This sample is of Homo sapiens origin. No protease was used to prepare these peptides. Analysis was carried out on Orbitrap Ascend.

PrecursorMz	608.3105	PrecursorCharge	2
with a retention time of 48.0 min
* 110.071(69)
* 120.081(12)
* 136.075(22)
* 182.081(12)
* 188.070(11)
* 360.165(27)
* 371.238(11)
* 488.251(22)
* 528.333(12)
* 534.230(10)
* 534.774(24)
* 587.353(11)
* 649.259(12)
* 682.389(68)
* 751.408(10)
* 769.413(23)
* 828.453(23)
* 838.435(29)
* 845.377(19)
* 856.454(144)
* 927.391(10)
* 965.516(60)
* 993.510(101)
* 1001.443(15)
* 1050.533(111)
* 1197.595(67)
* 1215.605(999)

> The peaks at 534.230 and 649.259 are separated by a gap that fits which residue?
A residue mass of 115.027, that of aspartate (D), matches the observed gap of 115.029.

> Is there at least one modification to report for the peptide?
No, nothing to report.

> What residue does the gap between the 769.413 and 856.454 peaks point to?
A gap of 87.041 fits serine (S), residue mass 87.032.

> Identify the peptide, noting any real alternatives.
RTLPVDSSHGF 99%

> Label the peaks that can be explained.
110.071: imm H, 120.081: imm F, 360.165: y3, 371.238: b3, 488.251: b9-18^2, 534.230: y5, 649.259: y6, 682.389: b6, 751.408: b7-18, 769.413: b7, 828.453: a8, 838.435: b8-18, 845.377: y8, 856.454: b8, 965.516: a9, 993.510: b9, 1050.533: b10, 1215.605: parent